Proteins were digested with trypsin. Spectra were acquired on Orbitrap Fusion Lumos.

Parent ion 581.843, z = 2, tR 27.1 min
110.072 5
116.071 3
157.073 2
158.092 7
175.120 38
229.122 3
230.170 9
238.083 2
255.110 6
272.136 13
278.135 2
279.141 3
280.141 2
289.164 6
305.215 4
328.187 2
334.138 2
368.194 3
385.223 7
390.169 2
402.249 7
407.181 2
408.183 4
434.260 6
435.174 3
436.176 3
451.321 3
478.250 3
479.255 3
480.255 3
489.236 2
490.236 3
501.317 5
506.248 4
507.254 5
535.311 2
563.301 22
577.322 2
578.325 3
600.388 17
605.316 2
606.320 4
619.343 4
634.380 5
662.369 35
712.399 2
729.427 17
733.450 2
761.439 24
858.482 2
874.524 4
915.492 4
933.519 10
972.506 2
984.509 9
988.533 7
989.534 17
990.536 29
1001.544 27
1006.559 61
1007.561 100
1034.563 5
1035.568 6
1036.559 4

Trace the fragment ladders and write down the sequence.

Given a precursor m/z of 581.843 and a charge of 2+, the neutral mass equals 1161.671 Da.

y ladder, read from the C-terminal end, beginning with water plus a proton (19.018):
y1 175.120: +156.102 = R
y2 289.164: +114.044 = N
y3 402.249: +113.085 = L/I
y4 501.317: +99.068 = V
y5 600.388: +99.071 = V
y6 729.427: +129.039 = E
Delta mass, final y ion to intact peptide (MH+): 433.25 = E with the terminal +304.21

The b series is read from the N-terminus and starts from a proton (1.007):
b1 434.260: +433.253 = E with the terminal +304.21
b2 563.301: +129.041 = E
b3 662.369: +99.068 = V
b4 761.439: +99.070 = V
b5 874.524: +113.085 = L/I
Subtracting water and the last b ion from MH+: 270.14 = a gap (could be N + R, in either order)

The matching sequence is [TMTpro]-EEVVLNR, which has a calculated mass of 1161.668 Da. The mass differences alone cannot distinguish L from I.

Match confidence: 0.99
Peaks accounted for: y1 = 175.120; y2 = 289.164; y3 = 402.249; y4 = 501.317; y5 = 600.388; y6 = 729.427; b1 = 434.260; b2 = 563.301; b3 = 662.369; b4 = 761.439; b5 = 874.524; y1-NH3 = 158.092; y2-NH3 = 272.136; y3-NH3 = 385.223; y6-NH3 = 712.399; a2 = 535.311; a3 = 634.380; a4 = 733.450; internal-EVV = 328.187; intact tag = 305.215